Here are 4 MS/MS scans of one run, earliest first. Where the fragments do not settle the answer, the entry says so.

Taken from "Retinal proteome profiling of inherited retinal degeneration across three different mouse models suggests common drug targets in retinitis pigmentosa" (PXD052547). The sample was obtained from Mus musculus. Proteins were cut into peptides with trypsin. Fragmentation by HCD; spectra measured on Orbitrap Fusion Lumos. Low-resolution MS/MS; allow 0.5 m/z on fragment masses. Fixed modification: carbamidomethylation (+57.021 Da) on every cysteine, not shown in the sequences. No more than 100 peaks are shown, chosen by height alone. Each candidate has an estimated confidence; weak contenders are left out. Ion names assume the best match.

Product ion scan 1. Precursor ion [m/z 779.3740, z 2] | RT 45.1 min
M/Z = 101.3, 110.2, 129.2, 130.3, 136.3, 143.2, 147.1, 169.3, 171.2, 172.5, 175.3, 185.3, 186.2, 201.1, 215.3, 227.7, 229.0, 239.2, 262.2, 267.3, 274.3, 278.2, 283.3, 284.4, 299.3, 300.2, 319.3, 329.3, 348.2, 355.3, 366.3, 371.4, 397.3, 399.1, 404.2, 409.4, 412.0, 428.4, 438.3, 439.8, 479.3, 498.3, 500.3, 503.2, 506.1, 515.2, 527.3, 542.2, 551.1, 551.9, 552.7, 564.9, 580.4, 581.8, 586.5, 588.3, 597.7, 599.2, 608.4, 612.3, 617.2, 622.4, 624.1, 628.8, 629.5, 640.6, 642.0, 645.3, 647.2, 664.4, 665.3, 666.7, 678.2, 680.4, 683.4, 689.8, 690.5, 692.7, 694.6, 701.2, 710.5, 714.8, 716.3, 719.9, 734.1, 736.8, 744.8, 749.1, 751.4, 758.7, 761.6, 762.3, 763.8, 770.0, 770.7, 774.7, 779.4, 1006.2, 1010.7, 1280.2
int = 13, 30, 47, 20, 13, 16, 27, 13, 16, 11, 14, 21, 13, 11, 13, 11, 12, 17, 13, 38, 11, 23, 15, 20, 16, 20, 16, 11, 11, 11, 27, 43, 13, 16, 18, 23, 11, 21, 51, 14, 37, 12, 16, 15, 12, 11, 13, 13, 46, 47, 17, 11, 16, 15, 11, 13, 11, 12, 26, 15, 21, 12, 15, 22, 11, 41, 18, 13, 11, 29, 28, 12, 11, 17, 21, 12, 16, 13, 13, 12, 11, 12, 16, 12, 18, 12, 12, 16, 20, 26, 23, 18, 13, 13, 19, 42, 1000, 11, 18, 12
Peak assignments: 101.3: a1; 136.3: immonium Y; 147.1: y1; 169.3: b2-NH3; 278.2: y2; 299.3: b3; 428.4: b4; 438.3: y3; 551.1: y4; 586.5: b6; 680.4: y5; 714.8: y12++; 770.0: precursor-H2O++
Best candidate: KGIEGTYQELCMK via the M+1 peak [80%] or KGIEGTYQ(deam)ELCMK [5%]
The extra dalton could be deamidation or an isotope peak.

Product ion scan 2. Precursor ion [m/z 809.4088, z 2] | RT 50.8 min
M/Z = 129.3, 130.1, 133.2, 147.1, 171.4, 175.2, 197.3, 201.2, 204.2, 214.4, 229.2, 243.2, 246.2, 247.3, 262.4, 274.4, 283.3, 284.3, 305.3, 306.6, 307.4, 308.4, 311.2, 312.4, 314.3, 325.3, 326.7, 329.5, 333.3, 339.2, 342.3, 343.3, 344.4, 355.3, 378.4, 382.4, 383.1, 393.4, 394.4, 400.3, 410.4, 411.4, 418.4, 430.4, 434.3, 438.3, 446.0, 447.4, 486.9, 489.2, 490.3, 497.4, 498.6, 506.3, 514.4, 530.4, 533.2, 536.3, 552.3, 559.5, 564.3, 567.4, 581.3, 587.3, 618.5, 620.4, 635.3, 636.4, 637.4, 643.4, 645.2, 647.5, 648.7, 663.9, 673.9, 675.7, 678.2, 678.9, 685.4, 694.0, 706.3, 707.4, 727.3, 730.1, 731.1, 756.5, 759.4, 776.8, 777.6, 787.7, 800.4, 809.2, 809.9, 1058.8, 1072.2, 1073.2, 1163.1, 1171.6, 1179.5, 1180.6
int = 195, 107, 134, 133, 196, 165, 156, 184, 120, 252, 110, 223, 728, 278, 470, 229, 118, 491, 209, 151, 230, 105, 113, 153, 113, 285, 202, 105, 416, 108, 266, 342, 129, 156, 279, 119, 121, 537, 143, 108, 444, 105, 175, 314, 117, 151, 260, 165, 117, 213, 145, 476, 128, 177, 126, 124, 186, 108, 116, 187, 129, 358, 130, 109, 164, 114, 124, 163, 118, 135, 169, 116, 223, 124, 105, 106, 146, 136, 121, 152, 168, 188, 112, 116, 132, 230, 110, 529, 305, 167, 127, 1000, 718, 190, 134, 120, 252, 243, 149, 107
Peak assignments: 175.2: y1; 229.2: y2-NH3; 246.2: y2; 262.4: b2; 305.3: a3; 325.3: y3-H2O; 333.3: b3; 343.3: y3; 418.4: a4; 430.4: y4; 486.9: y8++; 559.5: b5; 567.4: y5; 618.5: a6; 800.4: precursor-H2O++
Best candidate: NM(ox)ALLSQ(deam)LYHSPAR [70%] or NM(ox)ALLSQLYHSPAR via the M+1 peak [15%]
The extra dalton could be deamidation or an isotope peak.

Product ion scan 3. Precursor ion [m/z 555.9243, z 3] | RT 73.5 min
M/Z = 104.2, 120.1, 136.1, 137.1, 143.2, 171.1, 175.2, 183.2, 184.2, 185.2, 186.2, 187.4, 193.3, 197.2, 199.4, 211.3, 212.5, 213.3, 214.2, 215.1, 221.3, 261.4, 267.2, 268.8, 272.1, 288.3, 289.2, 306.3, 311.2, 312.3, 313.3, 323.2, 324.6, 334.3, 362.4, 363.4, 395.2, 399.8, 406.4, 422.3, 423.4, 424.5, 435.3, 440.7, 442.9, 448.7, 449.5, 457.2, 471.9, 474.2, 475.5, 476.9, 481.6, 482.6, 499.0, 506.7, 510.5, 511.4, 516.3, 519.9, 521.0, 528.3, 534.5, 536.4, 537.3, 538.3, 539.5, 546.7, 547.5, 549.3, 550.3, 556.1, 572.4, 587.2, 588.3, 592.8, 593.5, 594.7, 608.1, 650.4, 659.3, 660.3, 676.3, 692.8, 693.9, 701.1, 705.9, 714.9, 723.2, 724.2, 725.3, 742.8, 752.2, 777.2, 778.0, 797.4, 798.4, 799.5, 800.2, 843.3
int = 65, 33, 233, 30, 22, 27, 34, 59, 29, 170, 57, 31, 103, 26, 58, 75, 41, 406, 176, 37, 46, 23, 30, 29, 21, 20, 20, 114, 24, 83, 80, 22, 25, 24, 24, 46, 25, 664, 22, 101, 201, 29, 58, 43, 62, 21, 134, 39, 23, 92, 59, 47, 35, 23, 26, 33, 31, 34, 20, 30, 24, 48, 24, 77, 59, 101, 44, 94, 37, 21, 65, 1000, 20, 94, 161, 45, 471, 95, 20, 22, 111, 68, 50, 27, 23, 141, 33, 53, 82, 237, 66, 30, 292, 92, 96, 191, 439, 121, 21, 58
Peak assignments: 104.2: immonium M; 136.1: immonium Y; 175.2: y1; 193.3: a2; 221.3: b2; 422.3: b7++; 423.4: y3; 424.5: y3 isotope; 536.4: y4; 550.3: precursor-H2O+++; 593.5: y5; 659.3: y11++; 752.2: y13++; 843.3: b7
Best candidate: YGQEDIDVMGLTFR and a sodium ion in place of a proton (+21.982 Da), position not fixed by the fragments [90%]

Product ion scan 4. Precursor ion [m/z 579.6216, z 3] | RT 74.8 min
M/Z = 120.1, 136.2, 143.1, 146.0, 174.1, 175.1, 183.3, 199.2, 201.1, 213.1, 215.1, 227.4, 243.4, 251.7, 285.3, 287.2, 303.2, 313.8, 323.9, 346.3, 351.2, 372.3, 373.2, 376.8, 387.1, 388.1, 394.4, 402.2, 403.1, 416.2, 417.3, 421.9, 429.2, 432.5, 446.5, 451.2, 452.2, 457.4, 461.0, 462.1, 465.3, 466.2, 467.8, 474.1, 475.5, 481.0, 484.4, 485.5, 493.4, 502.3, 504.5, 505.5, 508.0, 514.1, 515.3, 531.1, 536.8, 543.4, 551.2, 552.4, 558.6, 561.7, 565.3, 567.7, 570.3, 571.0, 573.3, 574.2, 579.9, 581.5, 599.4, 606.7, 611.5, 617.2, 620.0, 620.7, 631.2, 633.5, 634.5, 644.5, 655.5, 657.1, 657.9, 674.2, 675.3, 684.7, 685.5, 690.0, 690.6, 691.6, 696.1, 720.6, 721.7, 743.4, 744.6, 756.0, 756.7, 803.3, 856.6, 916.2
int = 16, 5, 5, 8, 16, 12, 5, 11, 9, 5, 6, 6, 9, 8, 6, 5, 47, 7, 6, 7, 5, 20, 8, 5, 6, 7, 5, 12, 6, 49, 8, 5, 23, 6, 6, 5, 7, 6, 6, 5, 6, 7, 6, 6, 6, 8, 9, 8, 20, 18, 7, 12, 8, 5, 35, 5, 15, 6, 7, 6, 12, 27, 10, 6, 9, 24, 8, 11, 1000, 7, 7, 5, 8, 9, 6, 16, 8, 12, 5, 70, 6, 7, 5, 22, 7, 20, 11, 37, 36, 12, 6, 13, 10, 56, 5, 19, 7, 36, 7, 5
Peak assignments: 199.2: a2; 351.2: b4-H2O; 387.1: y3; 467.8: b9++; 502.3: y4; 515.3: b10-H2O++; 599.4: b6; 633.5: y5; 634.5: y5 isotope; 690.6: y6; 691.6: y6 isotope; 720.6: y13++; 756.0: y14++; 803.3: y7
Best candidate: EPAAETEALLGMDLVR + a sodium ion in place of a proton (+21.982 Da) (site open) [90%]